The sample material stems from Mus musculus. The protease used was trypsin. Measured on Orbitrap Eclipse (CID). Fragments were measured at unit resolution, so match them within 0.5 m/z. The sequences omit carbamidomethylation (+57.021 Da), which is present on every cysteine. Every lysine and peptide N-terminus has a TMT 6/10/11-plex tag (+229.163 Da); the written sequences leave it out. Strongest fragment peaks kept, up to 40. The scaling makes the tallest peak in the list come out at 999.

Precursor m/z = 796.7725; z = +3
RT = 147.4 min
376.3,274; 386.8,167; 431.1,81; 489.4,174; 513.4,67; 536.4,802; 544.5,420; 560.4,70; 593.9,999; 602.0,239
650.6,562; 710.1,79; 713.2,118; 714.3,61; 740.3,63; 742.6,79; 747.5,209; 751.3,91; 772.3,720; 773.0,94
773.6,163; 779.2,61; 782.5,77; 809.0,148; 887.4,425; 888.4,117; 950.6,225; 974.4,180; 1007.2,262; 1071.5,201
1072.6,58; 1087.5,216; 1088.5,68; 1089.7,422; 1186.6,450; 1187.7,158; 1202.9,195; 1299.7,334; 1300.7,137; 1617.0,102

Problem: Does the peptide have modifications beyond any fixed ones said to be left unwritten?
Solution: Yes: oxidation on W12.

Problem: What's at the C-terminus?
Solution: It is lysine (K).

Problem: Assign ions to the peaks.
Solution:
376.3: y1 +K
489.4: y2 +L
560.4: y3 +A
887.4: y6 +DPD
1089.7: y7 +W[+15.9949]
1202.9: y8 +I
602.0: y8²⁺
513.4: b3 +IAV
974.4: b8
1087.5: b9 +L
544.5: b9²⁺
1186.6: b10 +V
593.9: b10²⁺
1299.7: b11 +I
650.6: b11²⁺
751.3: b12²⁺ +W[+15.9949]
950.6: b16²⁺
1007.2: b17²⁺ +L
1071.5: y7-H2O
742.6: b12-H2O²⁺
386.8: y5²⁺ or b6²⁺
772.3: y5 or b6
809.0: y12²⁺ or b13²⁺
1617.0: y12 or b13
888.4: y6 isotope
1088.5: b9 isotope
1187.7: b10 isotope
1300.7: b11 isotope

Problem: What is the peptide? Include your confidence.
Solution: IAVGSDSDLVIW[+15.9949]DPDALK (fairly confident)

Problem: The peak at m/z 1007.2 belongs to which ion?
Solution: The signal at m/z 1007.2 is annotated b17²⁺: the first 17 residues (IAVGSDSDLVIWDPDAL), charge 2+.